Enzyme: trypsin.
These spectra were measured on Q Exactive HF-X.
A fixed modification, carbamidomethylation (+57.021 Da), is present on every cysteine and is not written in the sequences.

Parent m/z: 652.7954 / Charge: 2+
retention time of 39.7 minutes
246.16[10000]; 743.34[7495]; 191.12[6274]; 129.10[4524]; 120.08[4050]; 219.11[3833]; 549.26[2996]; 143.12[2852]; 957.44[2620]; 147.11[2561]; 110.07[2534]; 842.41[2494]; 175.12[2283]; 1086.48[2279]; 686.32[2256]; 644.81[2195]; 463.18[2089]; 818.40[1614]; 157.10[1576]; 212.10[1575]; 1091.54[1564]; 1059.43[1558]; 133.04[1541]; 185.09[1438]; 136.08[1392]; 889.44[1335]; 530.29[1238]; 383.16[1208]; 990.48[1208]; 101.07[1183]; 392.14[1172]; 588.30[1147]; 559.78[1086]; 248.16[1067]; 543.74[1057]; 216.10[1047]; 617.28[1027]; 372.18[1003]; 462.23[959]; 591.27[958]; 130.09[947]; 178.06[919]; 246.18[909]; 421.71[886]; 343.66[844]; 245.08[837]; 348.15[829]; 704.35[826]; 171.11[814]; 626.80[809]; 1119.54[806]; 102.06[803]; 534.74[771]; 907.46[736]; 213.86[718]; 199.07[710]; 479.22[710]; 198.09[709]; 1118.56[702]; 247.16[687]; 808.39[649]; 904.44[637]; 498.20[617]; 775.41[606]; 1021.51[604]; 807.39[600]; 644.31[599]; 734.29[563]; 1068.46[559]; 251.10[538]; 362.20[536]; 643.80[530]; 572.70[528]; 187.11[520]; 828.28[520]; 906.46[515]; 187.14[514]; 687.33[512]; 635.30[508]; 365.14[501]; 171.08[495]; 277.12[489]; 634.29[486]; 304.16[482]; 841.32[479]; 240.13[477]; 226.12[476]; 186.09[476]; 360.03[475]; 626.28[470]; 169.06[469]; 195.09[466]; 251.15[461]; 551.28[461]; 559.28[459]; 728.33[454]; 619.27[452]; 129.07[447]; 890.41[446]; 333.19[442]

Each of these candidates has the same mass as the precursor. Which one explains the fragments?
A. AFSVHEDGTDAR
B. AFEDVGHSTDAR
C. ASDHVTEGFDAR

Select B (AFEDVGHSTDAR).

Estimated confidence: 99%
Annotation: 175.12 [y1], 246.16 [y2], 462.23 [y4], 549.26 [y5], 686.32 [y6], 343.66 [y6^2], 743.34 [y7], 372.18 [y7^2], 842.41 [y8], 421.71 [y8^2], 957.44 [y9], 479.22 [y9^2], 1086.48 [y10], 543.74 [y10^2], 617.28 [y11^2], 219.11 [b2], 348.15 [b3], 463.18 [b4], 619.27 [b6], 1059.43 [b10], 1068.46 [y10-18], 534.74 [y10-18^2], 191.12 [a2], 643.80 [precursor-18^2], 129.10 [internal-VG-28], 157.10 [internal-VG], 195.09 [internal-GH], 245.08 [internal-ED], 277.12 [internal-FE], 392.14 [internal-FED], 102.06 [immonium E], 110.07 [immonium H], 120.08 [immonium F]